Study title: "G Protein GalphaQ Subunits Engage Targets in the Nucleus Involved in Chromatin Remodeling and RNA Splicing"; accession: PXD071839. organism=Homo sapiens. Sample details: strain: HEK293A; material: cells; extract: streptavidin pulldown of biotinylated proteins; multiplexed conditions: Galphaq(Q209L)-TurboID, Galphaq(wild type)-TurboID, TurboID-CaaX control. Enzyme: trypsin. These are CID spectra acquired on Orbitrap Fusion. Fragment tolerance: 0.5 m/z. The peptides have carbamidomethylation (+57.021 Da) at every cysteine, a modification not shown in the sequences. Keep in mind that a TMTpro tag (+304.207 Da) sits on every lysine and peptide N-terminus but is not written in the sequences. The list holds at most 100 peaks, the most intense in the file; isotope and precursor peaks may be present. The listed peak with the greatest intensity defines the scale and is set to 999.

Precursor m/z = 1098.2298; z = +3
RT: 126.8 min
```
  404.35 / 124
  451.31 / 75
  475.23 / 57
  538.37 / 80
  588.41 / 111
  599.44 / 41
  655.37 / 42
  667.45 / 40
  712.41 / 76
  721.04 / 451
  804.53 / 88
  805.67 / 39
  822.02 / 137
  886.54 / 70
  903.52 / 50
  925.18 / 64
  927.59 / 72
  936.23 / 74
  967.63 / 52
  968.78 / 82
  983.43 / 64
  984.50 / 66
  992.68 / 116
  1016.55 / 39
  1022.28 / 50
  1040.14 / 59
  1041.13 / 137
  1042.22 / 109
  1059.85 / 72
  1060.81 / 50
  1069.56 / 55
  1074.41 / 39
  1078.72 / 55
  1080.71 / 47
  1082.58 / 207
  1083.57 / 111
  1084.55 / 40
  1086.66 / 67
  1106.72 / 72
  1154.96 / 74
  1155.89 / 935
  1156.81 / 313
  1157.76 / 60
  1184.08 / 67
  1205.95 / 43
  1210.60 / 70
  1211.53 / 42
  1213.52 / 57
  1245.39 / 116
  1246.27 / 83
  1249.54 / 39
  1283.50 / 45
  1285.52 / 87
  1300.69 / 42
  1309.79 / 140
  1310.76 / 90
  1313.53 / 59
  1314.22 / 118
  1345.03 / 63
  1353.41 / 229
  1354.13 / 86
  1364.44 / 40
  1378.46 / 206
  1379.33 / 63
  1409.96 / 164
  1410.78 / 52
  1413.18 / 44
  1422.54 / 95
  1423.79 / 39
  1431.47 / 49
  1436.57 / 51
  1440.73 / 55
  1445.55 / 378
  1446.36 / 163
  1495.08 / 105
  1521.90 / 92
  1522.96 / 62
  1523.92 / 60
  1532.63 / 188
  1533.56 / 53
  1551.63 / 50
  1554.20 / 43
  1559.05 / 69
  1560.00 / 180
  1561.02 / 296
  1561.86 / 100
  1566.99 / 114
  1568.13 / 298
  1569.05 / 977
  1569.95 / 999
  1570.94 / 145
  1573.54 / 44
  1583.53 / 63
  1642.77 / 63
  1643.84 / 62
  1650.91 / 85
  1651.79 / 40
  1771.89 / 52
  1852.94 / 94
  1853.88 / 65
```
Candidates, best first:
1. VALSEYDQVLVESDNENRMEESK - 0.99
Modifications: only the fixed ones
Intensity explained: 32%
Cleavages seen: 16 of 22
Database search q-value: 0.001
Measured neutral mass: 3291.668 Da
Peptide ends: one end was not made by the enzyme
Residues the ladder does not order: S4-E5, S13-D14, N15-E16, N17-E20
Peak annotations: 721.04: y9++, 1445.55: y22++, 1353.41: y20++, 1082.58: b7, 1378.46: b21++, 1409.96: y21++, 1309.79: b9 or y19++, 822.02: y11++, 404.35: b1, 992.68: y14++, 1245.39: y18++, 588.41: b3, 1852.94: b14, 1521.90: b11, 804.53: b5, 1650.91: b12, 538.37: y2, 451.31: y1, 936.23: y13++, 1210.60: b8, 886.54: y12++, 1853.88: b14 M+1, 1642.77: y11, 1643.84: y11 M+1, 1522.96: b11 M+1, 475.23: b2, 1440.73: y9, 1771.89: y12, 967.63: b6, 1211.53: b8 M+1, 599.44: y7++, 1651.79: b12 M+1, 667.45: y3, 805.67: b5 M+1